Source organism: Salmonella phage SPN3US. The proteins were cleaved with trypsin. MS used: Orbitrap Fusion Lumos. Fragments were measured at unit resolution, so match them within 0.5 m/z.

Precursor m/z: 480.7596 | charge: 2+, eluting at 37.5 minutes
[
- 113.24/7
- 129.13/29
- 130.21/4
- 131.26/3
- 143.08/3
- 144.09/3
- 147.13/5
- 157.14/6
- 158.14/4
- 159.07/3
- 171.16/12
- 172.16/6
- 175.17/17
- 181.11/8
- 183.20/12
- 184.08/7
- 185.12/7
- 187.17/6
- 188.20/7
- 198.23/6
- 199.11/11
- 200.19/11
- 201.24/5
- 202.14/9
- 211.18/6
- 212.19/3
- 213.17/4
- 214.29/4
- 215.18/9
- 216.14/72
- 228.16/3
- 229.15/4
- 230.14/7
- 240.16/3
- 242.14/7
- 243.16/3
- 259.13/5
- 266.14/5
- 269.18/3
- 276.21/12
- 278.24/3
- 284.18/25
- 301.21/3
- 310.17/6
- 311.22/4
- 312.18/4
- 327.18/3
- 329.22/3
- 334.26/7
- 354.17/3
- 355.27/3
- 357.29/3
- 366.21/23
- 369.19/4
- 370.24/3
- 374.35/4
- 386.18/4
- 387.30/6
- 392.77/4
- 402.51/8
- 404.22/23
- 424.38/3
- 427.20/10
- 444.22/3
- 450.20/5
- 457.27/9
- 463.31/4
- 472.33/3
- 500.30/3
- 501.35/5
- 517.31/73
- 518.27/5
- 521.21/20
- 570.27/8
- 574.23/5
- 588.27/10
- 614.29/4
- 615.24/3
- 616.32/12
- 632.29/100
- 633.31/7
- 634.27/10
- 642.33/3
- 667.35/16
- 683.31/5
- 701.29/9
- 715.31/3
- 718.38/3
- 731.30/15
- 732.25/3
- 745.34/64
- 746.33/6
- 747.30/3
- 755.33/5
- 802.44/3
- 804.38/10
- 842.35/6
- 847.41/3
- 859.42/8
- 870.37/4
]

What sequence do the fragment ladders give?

Precursor neutral mass is 959.505 Da (m/z 480.7596, charge state 2+).

The y series goes from the C-terminus, and its starting value is water plus a proton (19.018):
y1 175.17: +156.15 = R
y2 276.21: +101.04 = T
y3 404.22: +128.01 = K/Q
y4 517.31: +113.09 = L/I
y5 632.29: +114.98 = D
y6 745.34: +113.05 = L/I
y7 859.42: +114.08 = N
Remainder from the last y ion to MH+: 101.09 = T

Reading from the N-terminal end, the b series starts at a proton (1.007):
b2 216.14: +215.13 = possibly K/Q + S, or N + T
b3 329.22: +113.08 = L/I
b4 444.22: +115.00 = D

The peptide matched here is TNIDLQTR; its mass is calculated as 959.504 Da. Telling L from I or K from Q takes more than these masses.

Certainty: 99%
Annotation: 157.14 y1-H2O+ | 175.17 y1+ | 188.20 a2+ | 199.11 b2-NH3+ | 216.14 b2+ | 276.21 y2+ | 301.21 a3+ | 312.18 b3-NH3+ | 329.22 b3+ | 386.18 y3-H2O+ | 404.22 y3+ | 427.20 b4-NH3+ | 444.22 b4+ | 500.30 y4-NH3+ | 517.31 y4+ | 518.27 y4+ 13C | 614.29 y5-H2O+ | 632.29 y5+ | 633.31 y5+ 13C | 667.35 b6-H2O+ | 745.34 y6+ | 746.33 y6+ 13C | 859.42 y7+